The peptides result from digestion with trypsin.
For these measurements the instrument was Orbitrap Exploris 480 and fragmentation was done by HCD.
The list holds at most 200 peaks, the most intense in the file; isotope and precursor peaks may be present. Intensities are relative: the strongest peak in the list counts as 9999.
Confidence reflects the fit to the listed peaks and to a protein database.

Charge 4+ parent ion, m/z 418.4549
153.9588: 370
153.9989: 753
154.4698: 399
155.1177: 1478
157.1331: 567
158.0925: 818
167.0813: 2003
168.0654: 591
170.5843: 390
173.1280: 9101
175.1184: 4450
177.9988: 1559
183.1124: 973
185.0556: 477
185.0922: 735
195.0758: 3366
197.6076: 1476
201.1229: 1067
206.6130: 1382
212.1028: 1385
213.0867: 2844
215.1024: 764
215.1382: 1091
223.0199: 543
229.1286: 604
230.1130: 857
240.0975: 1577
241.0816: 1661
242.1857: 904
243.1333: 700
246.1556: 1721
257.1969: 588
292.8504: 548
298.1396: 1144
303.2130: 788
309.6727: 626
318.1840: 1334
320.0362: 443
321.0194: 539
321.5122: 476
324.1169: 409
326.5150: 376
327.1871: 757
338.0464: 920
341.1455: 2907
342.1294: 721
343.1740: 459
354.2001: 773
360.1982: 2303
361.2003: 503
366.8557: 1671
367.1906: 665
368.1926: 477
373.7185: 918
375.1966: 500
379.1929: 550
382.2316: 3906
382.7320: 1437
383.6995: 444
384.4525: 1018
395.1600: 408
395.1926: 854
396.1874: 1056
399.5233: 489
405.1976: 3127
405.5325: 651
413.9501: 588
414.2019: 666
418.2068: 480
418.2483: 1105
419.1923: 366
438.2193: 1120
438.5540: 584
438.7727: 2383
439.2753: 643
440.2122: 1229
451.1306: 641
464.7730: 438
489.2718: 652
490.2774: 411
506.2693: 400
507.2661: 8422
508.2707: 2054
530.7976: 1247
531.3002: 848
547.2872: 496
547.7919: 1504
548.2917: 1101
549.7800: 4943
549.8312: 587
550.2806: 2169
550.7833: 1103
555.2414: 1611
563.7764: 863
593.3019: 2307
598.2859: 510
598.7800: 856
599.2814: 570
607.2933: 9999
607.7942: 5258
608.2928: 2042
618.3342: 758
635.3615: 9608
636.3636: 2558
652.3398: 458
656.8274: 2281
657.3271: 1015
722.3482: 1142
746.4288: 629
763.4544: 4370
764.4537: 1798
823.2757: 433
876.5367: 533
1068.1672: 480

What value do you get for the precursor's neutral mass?
It is 1669.790 Da, since (m/z − 1.00728) × 4 gives that value.

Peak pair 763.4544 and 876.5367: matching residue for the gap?
They sit 113.0823 apart, and that matches leucine or isoleucine (L/I) (residue mass 113.0841).

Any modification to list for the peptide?
Yes, this peptide has cysteinylation on C6.

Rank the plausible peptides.
1) QETVDC(+119.00)LKKFNAR (90%)

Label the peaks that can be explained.
158.0925 (y1-NH3+); 173.1280 (internal TV-CO); 175.1184 (y1+); 183.1124 (internal TV-H2O); 201.1229 (internal TV); 215.1024 (internal VD); 229.1286 (y2-NH3+); 230.1130 (a2+); 240.0975 (b2-H2O+); 241.0816 (b2-NH3+); 242.1857 (internal LK); 246.1556 (y2+); 257.1969 (internal KK); 292.8504 (y7+++); 309.6727 (y5-NH3++); 318.1840 (y5++); 338.0464 (internal DC(+119.00)); 341.1455 (b3-H2O+); 342.1294 (b3-NH3+); 343.1740 (y3-NH3+); 360.1982 (y3+); 361.2003 (y3+ isotope); 366.8557 (y8+++); 367.1906 (y8+++ isotope); 373.7185 (y6-NH3++); 382.2316 (y6++); 382.7320 (y6++ isotope); 405.1976 (y9+++); 405.5325 (y9+++ isotope); 413.9501 (parent-H2O++++); 414.2019 (parent-NH3++++); 438.2193 (y10+++); 438.5540 (y10+++ isotope); 438.7727 (y7++); 439.2753 (y7++ isotope); 440.2122 (b4-H2O+); 451.1306 (internal DC(+119.00)L); 507.2661 (y4+); 508.2707 (y4+ isotope); 549.7800 (y8++); 550.2806 (y8++ isotope); 550.7833 (y8++ 2nd isotope); 555.2414 (b5-H2O+); 598.2859 (y9-H2O++); 598.7800 (y9-NH3++); 599.2814 (y9-NH3++ isotope); 607.2933 (y9++); 607.7942 (y9++ isotope); 608.2928 (y9++ 2nd isotope); 618.3342 (y5-NH3+); 635.3615 (y5+); 636.3636 (y5+ isotope); 656.8274 (y10++); 657.3271 (y10++ isotope); 746.4288 (y6-NH3+); 763.4544 (y6+); 764.4537 (y6+ isotope); 876.5367 (y7+)

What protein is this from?
Calcium/calmodulin-dependent protein kinase type II subunit delta (CAMK2D, Q13557, Homo sapiens), residues 285 to 297 (shared; other genes: 1).

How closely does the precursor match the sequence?
Calculation gives m/z 418.4552, hence an error of -0.7 ppm.